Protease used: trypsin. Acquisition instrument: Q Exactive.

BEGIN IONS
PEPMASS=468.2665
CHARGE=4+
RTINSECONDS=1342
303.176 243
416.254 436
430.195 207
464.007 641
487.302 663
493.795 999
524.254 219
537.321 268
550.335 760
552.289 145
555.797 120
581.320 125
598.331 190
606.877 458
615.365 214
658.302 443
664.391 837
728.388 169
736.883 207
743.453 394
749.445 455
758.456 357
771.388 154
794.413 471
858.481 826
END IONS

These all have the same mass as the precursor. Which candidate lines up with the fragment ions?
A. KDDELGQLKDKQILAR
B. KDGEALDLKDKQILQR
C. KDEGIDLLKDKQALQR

KDEGIDLLKDKQALQR, listed as C. The b and y ions that match come to 3 for A, 4 for B and 15 for C.

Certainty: near certain, 99%
Peak labels:
- 303.176: y2
- 416.254: y3
- 487.302: y4
- 615.365: y5
- 743.453: y6
- 858.481: y7
- 493.795: y8 2+
- 550.335: y9 2+
- 606.877: y10 2+
- 664.391: y11 2+
- 749.445: y13 2+
- 581.320: y15 3+
- 430.195: b4
- 658.302: b6
- 771.388: b7
- 598.331: y5-NH3
- 555.797: b10-NH3 2+
- 464.007: prec-NH3 4+